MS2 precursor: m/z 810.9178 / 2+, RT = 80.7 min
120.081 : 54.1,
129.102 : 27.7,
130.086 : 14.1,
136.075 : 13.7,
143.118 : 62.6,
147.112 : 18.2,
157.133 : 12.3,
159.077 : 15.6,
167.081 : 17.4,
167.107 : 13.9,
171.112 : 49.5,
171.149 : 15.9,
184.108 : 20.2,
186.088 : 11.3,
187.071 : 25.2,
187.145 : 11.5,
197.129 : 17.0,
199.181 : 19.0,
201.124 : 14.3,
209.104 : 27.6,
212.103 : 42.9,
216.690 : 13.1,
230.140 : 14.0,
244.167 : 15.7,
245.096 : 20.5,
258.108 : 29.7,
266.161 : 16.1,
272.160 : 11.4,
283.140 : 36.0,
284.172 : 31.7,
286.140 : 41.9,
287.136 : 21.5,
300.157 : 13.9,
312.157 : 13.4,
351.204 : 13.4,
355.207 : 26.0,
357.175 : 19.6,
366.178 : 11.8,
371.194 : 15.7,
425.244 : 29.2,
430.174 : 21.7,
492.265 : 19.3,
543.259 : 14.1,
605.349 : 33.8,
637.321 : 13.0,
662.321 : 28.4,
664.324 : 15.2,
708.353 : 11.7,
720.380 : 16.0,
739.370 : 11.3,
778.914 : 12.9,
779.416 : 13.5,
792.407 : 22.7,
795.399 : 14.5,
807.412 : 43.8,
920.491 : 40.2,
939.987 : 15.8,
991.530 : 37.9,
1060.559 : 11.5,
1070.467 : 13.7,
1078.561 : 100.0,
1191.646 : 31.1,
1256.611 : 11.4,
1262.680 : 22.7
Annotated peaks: y10 = 1078.561 | y7 = 807.412 | y8 = 920.491 | y9 = 991.530 | int(PNA) = 283.140 | y5 = 605.349 | y2 = 284.172 | y11 = 1191.646 | y1-H2O = 129.102 | y3 = 355.207 | y12 = 1262.680 | b4 = 430.174 | b2 = 245.096 | y4 = 492.265 | y1 = 147.112 | y2-H2O = 266.161 | y6 = 720.380 | y1-NH3 = 130.086 | b5 = 543.259 | prec-CH4SO²⁺+i = 779.416 | prec-CH4SO²⁺ = 778.914 | b4-CH4SO = 366.178 | y10-H2O = 1060.559 | int(ALS) = 272.160
Match: M[+15.9949]PNALSALSDLHAHK
Conf.: 85%
Modifications: oxidation on M1
Elemental formula: C69H113N21O22S
Calculated mass: 1619.8090 Da
Mass error: +7.4 ppm
Backbone bonds with an ion: 13 of 14
Protein's organism: Homo sapiens
Specificity: one end was not made by the enzyme

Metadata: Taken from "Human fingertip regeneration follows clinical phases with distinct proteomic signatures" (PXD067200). The sample is from Homo sapiens. Recorded for this sample: material: wound fluid; clinical group: fingertip amputation wound; treatment: silicone finger cap. Digest: trypsin. Which instrument? Q Exactive HF.